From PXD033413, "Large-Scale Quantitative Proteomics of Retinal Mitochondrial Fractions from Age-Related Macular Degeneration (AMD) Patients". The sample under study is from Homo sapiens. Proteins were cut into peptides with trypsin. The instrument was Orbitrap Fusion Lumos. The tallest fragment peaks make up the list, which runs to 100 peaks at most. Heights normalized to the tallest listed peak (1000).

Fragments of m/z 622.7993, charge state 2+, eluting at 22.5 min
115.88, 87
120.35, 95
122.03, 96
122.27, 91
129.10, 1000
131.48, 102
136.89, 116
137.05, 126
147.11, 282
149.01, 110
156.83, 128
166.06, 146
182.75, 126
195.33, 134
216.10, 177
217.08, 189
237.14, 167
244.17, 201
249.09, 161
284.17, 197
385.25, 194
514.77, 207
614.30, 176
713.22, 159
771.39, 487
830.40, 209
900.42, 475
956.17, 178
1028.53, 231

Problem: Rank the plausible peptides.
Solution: SEKELENMHK 0.99

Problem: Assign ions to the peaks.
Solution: 129.10 [y1-H2O]; 771.39 [y6]; 900.42 [y7]; 147.11 [y1]; 1028.53 [y8]; 830.40 [b7]; 514.77 [y8(2+)]; 284.17 [y2]; 217.08 [b2]

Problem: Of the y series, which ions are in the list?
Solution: y1, y2, y6, y7 and y8.

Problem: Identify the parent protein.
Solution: Microtubule-actin cross-linking factor 1, isoforms 1/2/3/4/5 (MACF1, Q9UPN3), residues 3901 to 3910.